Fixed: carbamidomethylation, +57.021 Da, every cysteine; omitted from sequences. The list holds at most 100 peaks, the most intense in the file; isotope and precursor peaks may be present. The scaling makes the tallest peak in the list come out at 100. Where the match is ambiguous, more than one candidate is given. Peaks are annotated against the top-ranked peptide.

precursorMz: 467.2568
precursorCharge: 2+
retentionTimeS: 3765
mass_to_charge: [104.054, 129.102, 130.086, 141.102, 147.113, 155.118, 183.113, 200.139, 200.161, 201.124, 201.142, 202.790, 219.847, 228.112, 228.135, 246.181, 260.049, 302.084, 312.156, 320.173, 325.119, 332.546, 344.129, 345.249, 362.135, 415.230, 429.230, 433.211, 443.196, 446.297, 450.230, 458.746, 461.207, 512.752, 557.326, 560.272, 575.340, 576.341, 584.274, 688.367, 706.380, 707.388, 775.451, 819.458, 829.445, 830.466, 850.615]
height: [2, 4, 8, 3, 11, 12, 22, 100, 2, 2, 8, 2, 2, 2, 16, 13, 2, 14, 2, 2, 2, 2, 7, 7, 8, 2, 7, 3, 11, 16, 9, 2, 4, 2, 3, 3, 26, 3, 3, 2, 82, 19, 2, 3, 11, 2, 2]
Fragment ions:
- 147.11: y1 +K
- 246.18: y2 +V
- 345.25: y3 +V
- 446.30: y4 +T
- 575.34: y5 +E
- 706.38: y6 +M
- 819.46: y7 +L
- 228.14: b2 +NL
- 129.10: y1-H2O
- 130.09: y1-NH3
- 557.33: y5-H2O
- 688.37: y6-H2O
- 200.14: a2
- 458.75: p-NH3^2
- 183.11: int. TV-H2O
- 201.12: int. TV
- 344.13: int. MET-H2O
- 362.14: int. MET
- 429.23: int. ETVV
- 461.21: int. METV
- 104.05: imm M
- 201.14: a2 isotope
- 576.34: y5 isotope
- 707.39: y6 isotope
Interpretation: NLMETVVK (prob. 0.99)
Modified residues: none
Calculated mass: 932.5001 Da
Protein: Glucose-6-phosphate isomerase (pgi, A0A3S6QQ96)
Location: 323-330
Species: Liquorilactobacillus hordei
Order taken from the database: none

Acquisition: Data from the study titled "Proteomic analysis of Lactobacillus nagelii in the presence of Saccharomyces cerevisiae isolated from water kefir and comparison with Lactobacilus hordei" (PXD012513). Sample conditions: organism: Liquorilactobacillus hordei; strain: TMW 1.1822; material: whole culture cells; treatment: none (single culture); time: 10 hour; medium: water kefir medium. The protease here was trypsin. For these measurements the instrument was Q Exactive HF and fragmentation was done by HCD.